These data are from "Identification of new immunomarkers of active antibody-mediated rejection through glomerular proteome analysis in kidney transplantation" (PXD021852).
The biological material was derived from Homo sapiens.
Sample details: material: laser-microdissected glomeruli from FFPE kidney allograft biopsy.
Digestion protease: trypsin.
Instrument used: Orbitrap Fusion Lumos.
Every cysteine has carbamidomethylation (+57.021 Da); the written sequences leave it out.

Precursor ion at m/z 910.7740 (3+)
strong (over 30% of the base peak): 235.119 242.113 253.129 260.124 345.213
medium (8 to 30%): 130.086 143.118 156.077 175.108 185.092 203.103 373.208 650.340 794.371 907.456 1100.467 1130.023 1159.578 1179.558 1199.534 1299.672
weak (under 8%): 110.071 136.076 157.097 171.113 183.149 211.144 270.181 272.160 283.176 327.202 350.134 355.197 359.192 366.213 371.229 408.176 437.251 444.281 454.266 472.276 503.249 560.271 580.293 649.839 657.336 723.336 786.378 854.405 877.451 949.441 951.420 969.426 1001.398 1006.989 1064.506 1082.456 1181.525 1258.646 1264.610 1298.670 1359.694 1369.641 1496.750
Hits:
1. TTGIVMDSGDGVTHTVPIYEGYALPH [very strong]
Elemental formula: C121H184N30O40S; Calculated monoisotopic mass: 2729.3007 Da; Mass error: -0.2 ppm; Share of listed intensity explained: 80%; Specificity: one end was not made by the enzyme; Order not shown by the fragments: S8-D10, G11-T13, P17-I18, G21-Y22
Matched peaks: imm. H at 110.07 | imm. Y at 136.08 | int(GI-CO) at 143.12 | y1 at 156.08 | int(GV) at 157.10 | int(GI) at 171.11 | a2 at 175.11 | int(PI-CO) at 183.15 | b2-H2O at 185.09 | b2 at 203.10 | int(PI) at 211.14 | y2-H2O at 235.12 | b3-H2O at 242.11 | y2 at 253.13 | b3 at 260.12 | int(GIV) at 270.18 | int(TGI) at 272.16 | a4 at 345.21 | int(YEG) at 350.13 | b4-H2O at 355.20 | y3 at 366.21 | int(TGIV) at 371.23 | b4 at 373.21 | y4 at 437.25 | a5 at 444.28 | b5-H2O at 454.27 | b5 at 472.28 | int(PIYE) at 503.25 | int(PIYEG) at 560.27 | y10²⁺ at 580.29 | y6 at 657.34 | int(PIYEGY) at 723.34 | y7 at 786.38 | y16²⁺ at 877.45 | y8 at 949.44 | y19²⁺ at 1006.99 | y20²⁺ at 1064.51 | y21²⁺ at 1130.02 | y10 at 1159.58 | y22²⁺ at 1179.56 | y11 at 1258.65 | y24²⁺ at 1264.61 | y12 at 1359.69 | y13 at 1496.75